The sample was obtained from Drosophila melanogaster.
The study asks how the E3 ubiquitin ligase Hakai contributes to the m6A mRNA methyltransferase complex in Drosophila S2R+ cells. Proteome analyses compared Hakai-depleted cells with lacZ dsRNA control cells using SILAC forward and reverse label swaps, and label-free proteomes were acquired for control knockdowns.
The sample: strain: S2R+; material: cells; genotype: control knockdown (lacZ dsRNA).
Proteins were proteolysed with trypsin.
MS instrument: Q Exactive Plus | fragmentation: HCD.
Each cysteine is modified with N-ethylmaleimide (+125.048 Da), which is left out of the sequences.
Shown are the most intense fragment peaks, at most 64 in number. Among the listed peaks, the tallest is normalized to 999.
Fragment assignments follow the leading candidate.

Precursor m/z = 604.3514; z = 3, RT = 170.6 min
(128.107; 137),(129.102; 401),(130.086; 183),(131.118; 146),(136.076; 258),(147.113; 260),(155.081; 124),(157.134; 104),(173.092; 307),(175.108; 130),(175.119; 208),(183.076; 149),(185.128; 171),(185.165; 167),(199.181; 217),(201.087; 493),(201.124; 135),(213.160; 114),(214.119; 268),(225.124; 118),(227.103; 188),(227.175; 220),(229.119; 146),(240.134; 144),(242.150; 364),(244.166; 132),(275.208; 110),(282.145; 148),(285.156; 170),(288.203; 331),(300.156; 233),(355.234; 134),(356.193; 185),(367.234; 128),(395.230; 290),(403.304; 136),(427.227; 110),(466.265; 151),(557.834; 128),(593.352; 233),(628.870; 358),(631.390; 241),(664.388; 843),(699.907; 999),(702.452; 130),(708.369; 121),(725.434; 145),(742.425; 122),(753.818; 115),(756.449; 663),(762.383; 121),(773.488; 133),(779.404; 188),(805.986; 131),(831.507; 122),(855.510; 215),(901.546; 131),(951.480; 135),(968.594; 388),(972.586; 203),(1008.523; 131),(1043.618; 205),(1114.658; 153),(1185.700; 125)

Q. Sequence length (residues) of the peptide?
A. It contains 19 residues.

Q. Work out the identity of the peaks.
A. {"y1 +K": 147.113, "y2 +K": 275.208, "y3 +K": 403.304, "y6 +ALD": 702.452, "y7 +A": 773.488, "y8 +Q": 901.546, "y9 +A": 972.586, "y10 +A": 1043.618, "y11 +A": 1114.658, "y11^2": 557.834, "y12 +A": 1185.700, "y12^2": 593.352, "y13^2 +A": 628.870, "y14^2 +A": 664.388, "y15^2 +A": 699.907, "y16^2 +L": 756.449, "y17^2 +V": 805.986, "b2 +EA": 201.087, "b3 +V": 300.156, "y1-18": 129.102, "y1-17": 130.086, "b2-18": 183.076, "b3-18": 282.145, "b4-18": 395.230, "b5-18": 466.265, "a2": 173.092, "int(LA-28)": 157.134, "int(LA)": 185.128, "int(VL-28)": 185.165, "int(LD-28)": 201.124, "int(VL)": 213.160, "int(AAA)": 214.119, "int(LD)": 229.119, "int(AAAA)": 285.156, "int(AVLA)": 355.234}

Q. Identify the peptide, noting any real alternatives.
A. EAVLAAAAAAAQAALDKKK
Reliability: 0.99

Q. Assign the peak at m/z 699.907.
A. The ion observed at m/z 699.907 is y15^2. It represents the last 15 residues (AAAAAAAQAALDKKK), charge 2+.